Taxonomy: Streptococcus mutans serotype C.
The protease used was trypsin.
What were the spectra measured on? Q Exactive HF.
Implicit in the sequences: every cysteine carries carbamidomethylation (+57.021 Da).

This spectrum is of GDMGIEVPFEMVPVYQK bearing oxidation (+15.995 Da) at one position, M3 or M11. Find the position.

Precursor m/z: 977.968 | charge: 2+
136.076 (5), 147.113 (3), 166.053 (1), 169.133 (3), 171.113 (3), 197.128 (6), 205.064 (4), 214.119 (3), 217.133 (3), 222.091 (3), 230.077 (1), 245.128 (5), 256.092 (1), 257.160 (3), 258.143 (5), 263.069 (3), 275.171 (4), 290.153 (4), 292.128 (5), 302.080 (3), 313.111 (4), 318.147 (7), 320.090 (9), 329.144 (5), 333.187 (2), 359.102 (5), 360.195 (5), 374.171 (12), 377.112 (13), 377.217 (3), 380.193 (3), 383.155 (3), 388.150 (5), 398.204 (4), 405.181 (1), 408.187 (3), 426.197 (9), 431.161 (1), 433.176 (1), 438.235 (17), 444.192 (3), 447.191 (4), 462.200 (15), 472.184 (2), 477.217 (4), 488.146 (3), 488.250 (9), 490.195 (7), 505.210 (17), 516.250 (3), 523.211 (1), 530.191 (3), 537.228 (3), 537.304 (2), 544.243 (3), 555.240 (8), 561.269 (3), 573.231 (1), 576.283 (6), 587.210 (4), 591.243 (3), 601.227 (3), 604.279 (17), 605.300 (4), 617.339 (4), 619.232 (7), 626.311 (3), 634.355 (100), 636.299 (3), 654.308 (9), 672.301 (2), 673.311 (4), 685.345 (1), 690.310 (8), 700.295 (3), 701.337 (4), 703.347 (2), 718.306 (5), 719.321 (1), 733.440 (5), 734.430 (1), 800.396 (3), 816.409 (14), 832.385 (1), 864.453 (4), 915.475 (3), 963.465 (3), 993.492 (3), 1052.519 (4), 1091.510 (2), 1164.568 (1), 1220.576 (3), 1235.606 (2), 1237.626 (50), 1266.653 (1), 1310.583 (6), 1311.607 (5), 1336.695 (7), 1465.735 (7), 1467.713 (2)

The modification must be on M3, not on M11, to fit b3 at 320.090, b4 at 377.112 and y10 at 1237.626. The site of modification is M3; the peptide is GDM(+15.99)GIEVPFEMVPVYQK.

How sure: 99%
Fragment assignments:
634.355 y5
1237.626 y10
438.235 y3
505.210 int(PFEM)
604.279 int(PFEMV)
462.200 a5
377.112 b4
374.171 int(PFE)
320.090 b3
654.308 b7-CH4SO
488.250 y8-H2O++
426.197 b5-CH4SO
555.240 b6-CH4SO
690.310 a7
490.195 b5
318.147 int(M(+15.99)GI)
1465.735 y12
619.232 b6
1336.695 y11
197.128 int(VP)
718.306 b7
292.128 int(YQ)
258.143 y2-NH3
136.076 imm Y
359.102 b4-H2O
245.128 int(PF)
313.111 b4-CH4SO
205.064 int(M(+15.99)G)
275.171 y2
447.191 int(M(+15.99)GIE)
591.243 a6
147.113 y1
169.133 int(VP-CO)
700.295 b7-H2O
217.133 int(PF-CO)
257.160 y2-H2O
601.227 b6-H2O
263.069 int(DM(+15.99))
302.080 b3-H2O
171.113 int(GI)
472.184 b5-H2O
537.304 y4
433.176 int(DM(+15.99)GI)
256.092 b3-CH4SO